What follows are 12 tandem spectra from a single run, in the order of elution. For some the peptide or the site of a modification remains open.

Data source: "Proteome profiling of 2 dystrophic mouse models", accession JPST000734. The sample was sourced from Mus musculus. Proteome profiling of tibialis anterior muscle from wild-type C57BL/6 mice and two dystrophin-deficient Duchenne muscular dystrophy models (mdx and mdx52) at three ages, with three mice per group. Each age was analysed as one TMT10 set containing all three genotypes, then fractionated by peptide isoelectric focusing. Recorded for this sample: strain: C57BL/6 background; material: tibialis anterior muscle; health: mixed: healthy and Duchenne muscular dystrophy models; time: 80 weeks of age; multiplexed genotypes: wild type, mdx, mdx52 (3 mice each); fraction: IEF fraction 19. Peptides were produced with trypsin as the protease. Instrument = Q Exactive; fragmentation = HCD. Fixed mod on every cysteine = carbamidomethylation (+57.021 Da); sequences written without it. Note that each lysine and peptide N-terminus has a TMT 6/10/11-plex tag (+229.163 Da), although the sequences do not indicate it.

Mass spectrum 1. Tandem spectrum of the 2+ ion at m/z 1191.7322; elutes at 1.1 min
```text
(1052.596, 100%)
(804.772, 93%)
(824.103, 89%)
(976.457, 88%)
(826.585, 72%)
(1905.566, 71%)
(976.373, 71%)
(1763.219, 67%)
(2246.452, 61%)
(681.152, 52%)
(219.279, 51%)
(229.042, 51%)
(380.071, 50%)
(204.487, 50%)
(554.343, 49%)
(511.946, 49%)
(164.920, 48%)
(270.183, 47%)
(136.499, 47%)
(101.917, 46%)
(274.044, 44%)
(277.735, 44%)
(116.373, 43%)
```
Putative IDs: unassigned
Measured neutral mass: 2381.450 Da

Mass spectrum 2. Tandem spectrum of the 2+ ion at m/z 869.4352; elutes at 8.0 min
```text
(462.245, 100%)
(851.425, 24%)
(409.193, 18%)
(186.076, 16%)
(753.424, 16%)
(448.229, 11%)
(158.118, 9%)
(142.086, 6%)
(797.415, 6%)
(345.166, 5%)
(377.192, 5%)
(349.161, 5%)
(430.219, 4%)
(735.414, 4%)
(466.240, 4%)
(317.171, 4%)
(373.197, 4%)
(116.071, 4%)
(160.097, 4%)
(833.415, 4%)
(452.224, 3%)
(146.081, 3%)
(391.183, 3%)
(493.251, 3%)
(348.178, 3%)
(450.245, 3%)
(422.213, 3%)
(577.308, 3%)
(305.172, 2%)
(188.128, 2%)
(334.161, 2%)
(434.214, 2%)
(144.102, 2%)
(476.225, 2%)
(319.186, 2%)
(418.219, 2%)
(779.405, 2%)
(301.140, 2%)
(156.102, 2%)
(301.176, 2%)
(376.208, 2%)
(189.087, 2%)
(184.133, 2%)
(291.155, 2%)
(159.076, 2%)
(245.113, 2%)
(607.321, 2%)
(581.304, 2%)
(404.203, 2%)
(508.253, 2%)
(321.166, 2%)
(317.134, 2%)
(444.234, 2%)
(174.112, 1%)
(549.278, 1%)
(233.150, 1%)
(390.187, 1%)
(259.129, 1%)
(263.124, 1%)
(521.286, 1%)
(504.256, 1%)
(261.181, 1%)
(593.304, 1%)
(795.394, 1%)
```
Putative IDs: no peptide assigned
Measured neutral mass: 1736.856 Da

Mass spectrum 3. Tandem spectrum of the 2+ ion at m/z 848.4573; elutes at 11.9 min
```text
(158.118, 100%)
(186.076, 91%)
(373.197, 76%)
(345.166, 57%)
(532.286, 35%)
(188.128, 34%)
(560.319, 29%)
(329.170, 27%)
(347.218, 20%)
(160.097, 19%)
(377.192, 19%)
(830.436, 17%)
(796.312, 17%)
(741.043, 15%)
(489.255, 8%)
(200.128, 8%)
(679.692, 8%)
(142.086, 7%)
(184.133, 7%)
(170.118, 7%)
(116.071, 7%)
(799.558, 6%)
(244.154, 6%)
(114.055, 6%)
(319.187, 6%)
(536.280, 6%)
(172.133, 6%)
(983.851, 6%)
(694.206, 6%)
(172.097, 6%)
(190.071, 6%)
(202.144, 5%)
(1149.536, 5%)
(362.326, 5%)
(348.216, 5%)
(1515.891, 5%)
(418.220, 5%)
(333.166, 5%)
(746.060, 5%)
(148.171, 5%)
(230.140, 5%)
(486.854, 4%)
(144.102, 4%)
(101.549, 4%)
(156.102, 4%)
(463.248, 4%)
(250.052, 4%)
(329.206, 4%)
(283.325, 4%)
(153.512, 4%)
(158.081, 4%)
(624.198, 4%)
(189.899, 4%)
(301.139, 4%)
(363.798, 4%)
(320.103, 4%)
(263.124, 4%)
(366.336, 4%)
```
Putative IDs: unknown
Measured neutral mass: 1694.900 Da

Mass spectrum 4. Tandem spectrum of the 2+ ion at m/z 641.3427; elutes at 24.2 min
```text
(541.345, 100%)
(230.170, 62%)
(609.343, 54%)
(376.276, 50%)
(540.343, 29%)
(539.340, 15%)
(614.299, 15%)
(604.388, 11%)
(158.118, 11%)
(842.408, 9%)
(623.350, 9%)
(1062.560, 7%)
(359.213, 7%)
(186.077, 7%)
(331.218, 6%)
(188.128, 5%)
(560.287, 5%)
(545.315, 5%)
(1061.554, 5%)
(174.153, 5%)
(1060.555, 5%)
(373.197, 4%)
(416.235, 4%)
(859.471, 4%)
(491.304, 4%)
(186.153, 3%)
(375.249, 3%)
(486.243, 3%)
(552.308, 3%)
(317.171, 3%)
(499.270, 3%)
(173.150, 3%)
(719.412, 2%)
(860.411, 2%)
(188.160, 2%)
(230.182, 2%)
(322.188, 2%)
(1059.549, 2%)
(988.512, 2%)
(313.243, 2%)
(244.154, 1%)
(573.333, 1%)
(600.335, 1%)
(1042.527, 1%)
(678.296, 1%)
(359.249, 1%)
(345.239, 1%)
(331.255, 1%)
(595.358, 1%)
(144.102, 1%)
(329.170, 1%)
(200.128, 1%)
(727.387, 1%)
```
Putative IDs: {"EGM(+15.99)DLDK": "confident, 99%"}
Modified residues: oxidation on M3
Formula: C48[13C]8H94N10[15N]2O19S
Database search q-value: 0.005
Measured neutral mass: 1280.671 Da
Fragment ions:
* 230.170 = whole tag
* 331.218 = a1
* 359.213 = b1
* 359.249 = y1-NH3
* 376.276 = y1
* 416.235 = b2
* 491.304 = y2
* 499.270 = b3-CH4SO
* 604.388 = y3
* 609.343 = precursor-CH4SO 2+
* 614.299 = b4-CH4SO
* 678.296 = b4
* 719.412 = y4
* 727.387 = b5-CH4SO
* 842.408 = b6-CH4SO
* 859.471 = y6-CH4SO

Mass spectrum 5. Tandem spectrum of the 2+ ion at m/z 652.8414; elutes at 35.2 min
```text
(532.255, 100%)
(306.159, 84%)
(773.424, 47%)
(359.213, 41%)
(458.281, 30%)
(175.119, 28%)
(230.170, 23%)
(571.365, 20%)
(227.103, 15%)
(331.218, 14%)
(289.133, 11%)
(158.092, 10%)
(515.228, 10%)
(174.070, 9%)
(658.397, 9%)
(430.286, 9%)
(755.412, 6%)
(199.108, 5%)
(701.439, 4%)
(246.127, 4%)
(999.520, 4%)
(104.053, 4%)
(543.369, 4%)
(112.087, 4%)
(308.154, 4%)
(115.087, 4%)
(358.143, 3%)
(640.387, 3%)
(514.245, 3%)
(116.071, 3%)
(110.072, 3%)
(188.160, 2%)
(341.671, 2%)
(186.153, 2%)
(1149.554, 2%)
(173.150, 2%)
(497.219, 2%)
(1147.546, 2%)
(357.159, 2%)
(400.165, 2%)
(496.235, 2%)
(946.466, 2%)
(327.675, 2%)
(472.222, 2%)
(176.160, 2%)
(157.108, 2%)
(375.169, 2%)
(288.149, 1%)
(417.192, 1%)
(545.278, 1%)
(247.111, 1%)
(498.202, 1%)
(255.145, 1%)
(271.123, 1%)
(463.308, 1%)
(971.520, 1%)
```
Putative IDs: {"EVLSDPEMR": "confident, 99%"}
Modified residues: only the fixed ones
Formula: C52[13C]4H94N13[15N]O19S
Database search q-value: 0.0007
Measured neutral mass: 1303.668 Da
Fragment ions:
* 104.053 = M immonium
* 112.087 = R-NH3 immonium
* 157.108 = y1-H2O
* 158.092 = y1-NH3
* 175.119 = y1
* 199.108 = int. PE-CO
* 227.103 = int. PE
* 230.170 = whole tag
* 288.149 = y2-H2O
* 289.133 = y2-NH3
* 306.159 = y2
* 331.218 = a1
* 358.143 = int. PEM
* 359.213 = b1
* 417.192 = y3-H2O
* 430.286 = a2
* 458.281 = b2
* 514.245 = y4-H2O
* 515.228 = y4-NH3
* 532.255 = y4
* 543.369 = a3
* 571.365 = b3
* 640.387 = b4-H2O
* 658.397 = b4
* 755.412 = b5-H2O
* 773.424 = b5
* 946.466 = y8
* 971.520 = a7
* 999.520 = b7

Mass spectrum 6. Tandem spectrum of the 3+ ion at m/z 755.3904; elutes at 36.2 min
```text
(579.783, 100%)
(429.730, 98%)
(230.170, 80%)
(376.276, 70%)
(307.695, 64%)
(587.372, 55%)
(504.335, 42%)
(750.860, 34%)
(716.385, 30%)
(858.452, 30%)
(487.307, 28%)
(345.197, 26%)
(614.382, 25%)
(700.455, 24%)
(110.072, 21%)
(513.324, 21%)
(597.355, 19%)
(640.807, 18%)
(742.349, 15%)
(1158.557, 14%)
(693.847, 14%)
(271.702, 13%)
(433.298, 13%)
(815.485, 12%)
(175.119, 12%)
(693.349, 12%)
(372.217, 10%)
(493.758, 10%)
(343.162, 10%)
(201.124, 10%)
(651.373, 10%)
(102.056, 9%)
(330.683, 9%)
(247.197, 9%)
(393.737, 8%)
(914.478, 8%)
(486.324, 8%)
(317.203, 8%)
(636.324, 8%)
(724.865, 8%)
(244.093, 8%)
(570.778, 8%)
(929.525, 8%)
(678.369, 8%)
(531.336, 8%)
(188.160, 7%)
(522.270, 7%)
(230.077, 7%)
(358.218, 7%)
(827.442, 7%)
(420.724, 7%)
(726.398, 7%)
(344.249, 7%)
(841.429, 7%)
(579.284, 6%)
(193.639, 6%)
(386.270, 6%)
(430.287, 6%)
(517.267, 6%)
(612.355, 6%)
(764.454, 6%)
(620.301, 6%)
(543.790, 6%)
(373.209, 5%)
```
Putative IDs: {"RIDEDQGDLNDLM(+15.99)QK": "confident, 99%"}
Modified residues: oxidation on M13
Formula: C88[13C]8H160N24[15N]2O34S
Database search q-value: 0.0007
Measured neutral mass: 2263.149 Da
Fragment ions:
* 102.056 = E immonium
* 193.639 = b1 2+
* 230.077 = int. ND
* 230.170 = whole tag
* 244.093 = int. DQ
* 307.695 = b3 2+
* 343.162 = int. DLN
* 372.217 = b4 2+
* 376.276 = y1
* 386.270 = b1
* 420.724 = b5-H2O 2+
* 429.730 = b5 2+
* 486.324 = y2-H2O
* 487.307 = y2-NH3
* 493.758 = b6 2+
* 504.335 = y2
* 522.270 = b7 2+
* 570.778 = b8-H2O 2+
* 579.783 = b8 2+
* 587.372 = y3-CH4SO
* 597.355 = b3-NH3
* 614.382 = b3
* 636.324 = b9 2+
* 651.373 = y3
* 693.349 = b10 2+
* 693.847 = b10 2+ isotope
* 700.455 = y4-CH4SO
* 726.398 = b4-NH3
* 742.349 = b11-NH3 2+
* 750.860 = b11 2+
* 764.454 = y4
* 815.485 = y5-CH4SO
* 841.429 = b5-NH3
* 858.452 = b5
* 929.525 = y6-CH4SO
* 1158.557 = b8

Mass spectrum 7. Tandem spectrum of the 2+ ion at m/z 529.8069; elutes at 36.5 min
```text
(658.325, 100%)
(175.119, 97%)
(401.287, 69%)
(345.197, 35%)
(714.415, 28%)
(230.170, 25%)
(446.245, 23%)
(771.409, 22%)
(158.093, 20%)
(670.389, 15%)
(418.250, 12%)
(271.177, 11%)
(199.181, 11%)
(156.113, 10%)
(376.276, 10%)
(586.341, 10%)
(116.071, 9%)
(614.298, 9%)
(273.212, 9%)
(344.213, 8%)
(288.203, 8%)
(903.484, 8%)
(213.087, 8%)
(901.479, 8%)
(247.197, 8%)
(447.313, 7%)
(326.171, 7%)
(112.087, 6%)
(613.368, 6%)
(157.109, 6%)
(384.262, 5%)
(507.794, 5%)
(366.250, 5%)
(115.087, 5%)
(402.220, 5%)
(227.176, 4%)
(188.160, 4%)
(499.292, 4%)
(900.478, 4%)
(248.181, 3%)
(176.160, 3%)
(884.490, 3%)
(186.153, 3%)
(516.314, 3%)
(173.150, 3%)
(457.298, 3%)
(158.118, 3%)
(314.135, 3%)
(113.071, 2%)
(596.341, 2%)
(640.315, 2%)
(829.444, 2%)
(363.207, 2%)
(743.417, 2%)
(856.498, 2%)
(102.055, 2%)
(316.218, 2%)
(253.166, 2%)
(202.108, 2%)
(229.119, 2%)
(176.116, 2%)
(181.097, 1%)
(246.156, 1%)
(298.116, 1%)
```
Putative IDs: no confident match
Measured neutral mass: 1057.599 Da

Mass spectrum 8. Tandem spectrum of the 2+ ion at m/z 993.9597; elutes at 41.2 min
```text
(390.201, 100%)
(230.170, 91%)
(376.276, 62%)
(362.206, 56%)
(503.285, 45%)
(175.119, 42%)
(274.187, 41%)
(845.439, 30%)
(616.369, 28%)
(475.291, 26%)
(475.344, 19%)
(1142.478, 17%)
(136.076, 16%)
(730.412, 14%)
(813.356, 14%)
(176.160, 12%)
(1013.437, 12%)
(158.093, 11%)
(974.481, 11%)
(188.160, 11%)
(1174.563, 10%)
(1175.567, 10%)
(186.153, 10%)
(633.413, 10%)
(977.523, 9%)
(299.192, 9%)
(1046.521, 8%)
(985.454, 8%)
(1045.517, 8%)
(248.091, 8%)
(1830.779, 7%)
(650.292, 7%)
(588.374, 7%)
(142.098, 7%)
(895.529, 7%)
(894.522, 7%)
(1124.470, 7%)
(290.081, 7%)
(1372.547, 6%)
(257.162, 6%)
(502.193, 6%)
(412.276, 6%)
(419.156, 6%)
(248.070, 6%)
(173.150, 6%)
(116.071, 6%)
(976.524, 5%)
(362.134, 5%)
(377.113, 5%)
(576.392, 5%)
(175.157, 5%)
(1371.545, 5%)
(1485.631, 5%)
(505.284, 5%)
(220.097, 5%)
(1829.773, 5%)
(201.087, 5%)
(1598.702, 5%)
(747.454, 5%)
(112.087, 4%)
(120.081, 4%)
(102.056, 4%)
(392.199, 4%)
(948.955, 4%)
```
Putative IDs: {"CLLNDEAEYSCEVR": "confident, 99%"}
Modified residues: only the fixed ones
Formula: C79[13C]4H132N21[15N]O30S2
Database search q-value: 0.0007
Measured neutral mass: 1985.905 Da
Fragment ions:
* 102.056 = E immonium
* 112.087 = R-NH3 immonium
* 136.076 = Y immonium
* 158.093 = y1-NH3
* 175.119 = y1
* 201.087 = int. EA
* 230.170 = whole tag
* 248.070 = int. SC
* 257.162 = y2-NH3
* 274.187 = y2
* 290.081 = int. CE
* 362.206 = a1
* 377.113 = int. SCE
* 390.201 = b1
* 475.291 = a2
* 503.285 = b2
* 588.374 = a3
* 616.369 = b3
* 650.292 = y5
* 730.412 = b4
* 813.356 = y6
* 845.439 = b5
* 974.481 = b6
* 985.454 = precursor-NH3 2+
* 1013.437 = y8
* 1045.517 = b7
* 1046.521 = b7 isotope
* 1124.470 = y9-H2O
* 1142.478 = y9
* 1174.563 = b8
* 1175.567 = b8 isotope
* 1371.545 = y11
* 1372.547 = y11 isotope

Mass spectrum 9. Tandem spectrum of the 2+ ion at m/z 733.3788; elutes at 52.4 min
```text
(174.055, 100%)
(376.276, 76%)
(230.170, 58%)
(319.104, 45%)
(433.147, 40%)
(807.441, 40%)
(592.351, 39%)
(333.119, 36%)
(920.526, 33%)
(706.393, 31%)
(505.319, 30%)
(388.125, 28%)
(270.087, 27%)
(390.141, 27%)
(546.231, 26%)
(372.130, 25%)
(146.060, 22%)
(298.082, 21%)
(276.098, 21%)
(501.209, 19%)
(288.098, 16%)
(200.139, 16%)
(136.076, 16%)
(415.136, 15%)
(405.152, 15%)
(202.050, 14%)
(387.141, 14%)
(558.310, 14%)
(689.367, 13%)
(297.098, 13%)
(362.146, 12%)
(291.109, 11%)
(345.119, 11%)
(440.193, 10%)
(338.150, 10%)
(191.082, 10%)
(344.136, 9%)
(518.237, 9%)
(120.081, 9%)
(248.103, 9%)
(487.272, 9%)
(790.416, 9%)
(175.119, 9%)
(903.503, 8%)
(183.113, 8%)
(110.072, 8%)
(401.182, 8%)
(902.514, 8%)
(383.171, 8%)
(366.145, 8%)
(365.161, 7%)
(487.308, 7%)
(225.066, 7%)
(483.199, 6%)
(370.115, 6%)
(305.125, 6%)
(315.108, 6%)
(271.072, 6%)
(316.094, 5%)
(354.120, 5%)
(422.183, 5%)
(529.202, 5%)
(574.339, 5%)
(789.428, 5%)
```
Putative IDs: unknown
Measured neutral mass: 1464.743 Da

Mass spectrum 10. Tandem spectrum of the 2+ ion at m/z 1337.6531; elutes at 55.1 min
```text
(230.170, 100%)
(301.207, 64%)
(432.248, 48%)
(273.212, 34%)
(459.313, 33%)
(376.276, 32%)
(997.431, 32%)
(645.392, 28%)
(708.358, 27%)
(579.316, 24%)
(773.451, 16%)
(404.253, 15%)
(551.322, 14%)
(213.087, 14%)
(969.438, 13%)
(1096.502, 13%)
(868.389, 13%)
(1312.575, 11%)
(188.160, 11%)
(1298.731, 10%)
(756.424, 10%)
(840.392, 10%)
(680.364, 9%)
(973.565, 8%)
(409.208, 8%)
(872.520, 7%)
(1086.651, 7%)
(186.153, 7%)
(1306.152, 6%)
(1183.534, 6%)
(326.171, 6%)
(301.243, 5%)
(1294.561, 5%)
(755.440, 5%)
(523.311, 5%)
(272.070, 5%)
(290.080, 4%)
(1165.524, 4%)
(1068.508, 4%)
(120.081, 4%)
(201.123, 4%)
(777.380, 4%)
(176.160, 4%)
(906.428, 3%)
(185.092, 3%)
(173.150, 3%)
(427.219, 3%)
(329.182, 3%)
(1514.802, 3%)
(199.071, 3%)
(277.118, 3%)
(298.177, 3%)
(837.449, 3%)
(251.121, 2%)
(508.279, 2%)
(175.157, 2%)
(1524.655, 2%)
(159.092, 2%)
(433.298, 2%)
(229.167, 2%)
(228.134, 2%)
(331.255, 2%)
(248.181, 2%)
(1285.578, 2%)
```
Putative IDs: {"AMFECEVSEPDITVQWM(+15.99)K": "confident, 99%"}
Modified residues: oxidation on M17
Formula: C112[13C]8H186N24[15N]2O36S3
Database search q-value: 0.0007
Measured neutral mass: 2673.292 Da
Fragment ions:
* 120.081 = F immonium
* 159.092 = W immonium
* 185.092 = int. PD-CO
* 201.123 = int. TV
* 213.087 = int. PD
* 228.134 = int. VQ
* 230.170 = whole tag
* 272.070 = int. EC-H2O
* 273.212 = a1
* 277.118 = int. FE
* 290.080 = int. EC
* 301.207 = b1
* 326.171 = int. PDI
* 329.182 = int. TVQ
* 376.276 = y1
* 404.253 = a2
* 427.219 = int. PDIT
* 432.248 = b2
* 459.313 = y2-CH4SO
* 523.311 = y2
* 551.322 = a3
* 579.316 = b3
* 645.392 = y3-CH4SO
* 680.364 = a4
* 708.358 = b4
* 773.451 = y4-CH4SO
* 837.449 = y4
* 840.392 = a5
* 868.389 = b5
* 872.520 = y5-CH4SO
* 969.438 = a6
* 973.565 = y6-CH4SO
* 997.431 = b6
* 1068.508 = a7
* 1086.651 = y7-CH4SO
* 1096.502 = b7
* 1165.524 = b8-H2O
* 1183.534 = b8
* 1294.561 = b9-H2O
* 1298.731 = y9-CH4SO
* 1312.575 = b9
* 1514.802 = y11-CH4SO
* 1524.655 = b11

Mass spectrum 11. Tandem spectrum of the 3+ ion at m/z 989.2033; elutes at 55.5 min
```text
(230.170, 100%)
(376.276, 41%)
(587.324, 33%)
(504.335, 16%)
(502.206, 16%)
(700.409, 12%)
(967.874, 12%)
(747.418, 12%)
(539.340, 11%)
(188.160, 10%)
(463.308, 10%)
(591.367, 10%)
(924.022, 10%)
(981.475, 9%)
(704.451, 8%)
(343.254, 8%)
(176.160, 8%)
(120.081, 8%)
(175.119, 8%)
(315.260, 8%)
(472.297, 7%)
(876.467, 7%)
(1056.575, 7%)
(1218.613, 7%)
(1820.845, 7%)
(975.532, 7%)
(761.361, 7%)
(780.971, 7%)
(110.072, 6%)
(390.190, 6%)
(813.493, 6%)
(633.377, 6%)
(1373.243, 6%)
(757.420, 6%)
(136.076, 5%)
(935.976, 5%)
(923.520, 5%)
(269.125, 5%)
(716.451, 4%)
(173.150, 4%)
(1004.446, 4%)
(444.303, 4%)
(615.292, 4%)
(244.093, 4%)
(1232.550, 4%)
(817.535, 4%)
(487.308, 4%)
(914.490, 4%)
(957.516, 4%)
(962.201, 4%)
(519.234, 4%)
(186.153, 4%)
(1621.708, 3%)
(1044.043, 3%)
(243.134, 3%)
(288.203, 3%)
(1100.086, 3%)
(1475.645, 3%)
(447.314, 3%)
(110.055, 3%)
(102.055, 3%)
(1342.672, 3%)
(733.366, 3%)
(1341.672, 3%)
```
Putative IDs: {"LEDLLQDSM(+15.99)DEKEQLIQSK": "confident, 99%"}
Modified residues: oxidation on M9
Formula: C119[13C]12H220N27[15N]3O44S
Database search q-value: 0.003
Measured neutral mass: 2964.588 Da
Fragment ions:
* 102.055 = E immonium
* 230.170 = whole tag
* 315.260 = a1
* 343.254 = b1
* 376.276 = y1
* 444.303 = a2
* 463.308 = y2
* 472.297 = b2
* 587.324 = b3
* 591.367 = y3
* 700.409 = b4
* 704.451 = y4
* 716.451 = y8 2+
* 780.971 = y9 2+
* 813.493 = b5
* 817.535 = y5
* 967.874 = precursor-CH4SO 3+
* 1056.575 = b7
* 1341.672 = b10-CH4SO
* 1342.672 = b10-CH4SO isotope

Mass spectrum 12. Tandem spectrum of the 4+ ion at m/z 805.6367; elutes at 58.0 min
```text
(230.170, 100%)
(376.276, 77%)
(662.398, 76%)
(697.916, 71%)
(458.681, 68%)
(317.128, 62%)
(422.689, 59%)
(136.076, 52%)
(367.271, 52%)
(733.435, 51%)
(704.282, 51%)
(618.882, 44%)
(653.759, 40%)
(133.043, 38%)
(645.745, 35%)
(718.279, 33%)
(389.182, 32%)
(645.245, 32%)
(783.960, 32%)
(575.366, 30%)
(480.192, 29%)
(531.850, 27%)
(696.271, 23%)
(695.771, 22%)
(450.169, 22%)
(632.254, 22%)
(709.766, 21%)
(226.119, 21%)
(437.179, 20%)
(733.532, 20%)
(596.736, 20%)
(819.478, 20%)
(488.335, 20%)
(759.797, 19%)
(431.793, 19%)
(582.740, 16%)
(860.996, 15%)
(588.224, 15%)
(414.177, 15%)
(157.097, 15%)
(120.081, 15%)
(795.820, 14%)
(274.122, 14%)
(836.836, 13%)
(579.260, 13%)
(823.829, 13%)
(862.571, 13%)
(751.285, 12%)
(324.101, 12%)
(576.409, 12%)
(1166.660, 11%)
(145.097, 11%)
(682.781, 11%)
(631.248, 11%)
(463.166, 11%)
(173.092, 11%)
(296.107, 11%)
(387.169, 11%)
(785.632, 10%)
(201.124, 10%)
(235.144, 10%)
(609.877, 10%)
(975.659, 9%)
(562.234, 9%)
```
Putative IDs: unassigned
Measured neutral mass: 3218.518 Da